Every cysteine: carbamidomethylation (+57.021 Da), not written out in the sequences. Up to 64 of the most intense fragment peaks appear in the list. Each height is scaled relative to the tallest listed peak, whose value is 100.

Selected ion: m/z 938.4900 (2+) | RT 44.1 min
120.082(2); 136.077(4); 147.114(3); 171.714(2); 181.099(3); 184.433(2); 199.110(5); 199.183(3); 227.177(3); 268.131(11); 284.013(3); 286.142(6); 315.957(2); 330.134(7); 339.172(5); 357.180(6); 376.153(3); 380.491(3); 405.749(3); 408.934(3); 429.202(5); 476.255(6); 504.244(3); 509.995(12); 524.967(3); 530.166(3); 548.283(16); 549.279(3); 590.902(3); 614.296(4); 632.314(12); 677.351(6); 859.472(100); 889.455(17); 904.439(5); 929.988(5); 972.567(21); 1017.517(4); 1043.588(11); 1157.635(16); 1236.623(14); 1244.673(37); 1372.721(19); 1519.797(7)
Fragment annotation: 548.283: y6, 859.472: y9 +PTL, 972.567: y10 +L, 1043.588: y11 +A, 1157.635: y12 +N, 1244.673: y13 +S, 1372.721: y14 +Q, 1519.797: y15 +F, 199.110: b2 +PT, 286.142: b3 +S, 357.180: b4 +A, 504.244: b5 +F, 632.314: b6 +Q, 904.439: b9 +SNA, 1017.517: b10 +L, 181.099: b2-H2O, 268.131: b3-H2O, 339.172: b4-H2O, 614.296: b6-H2O, 476.255: a5, 929.988: precursor-NH3^2+, 120.082: Imm-F
First choice: PTSAFQSNALPTLSASGAR - 0.99
Modifications: none
Precursor error: +9.0 ppm
Share of listed intensity explained: 74%
Protein: TBC1 domain family member 15 (TBC1D15, Q8TC07)
Protein positions: 654-672
Measured neutral mass: 1874.965 Da

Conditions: Species sampled: Homo sapiens. Fragmentation = HCD.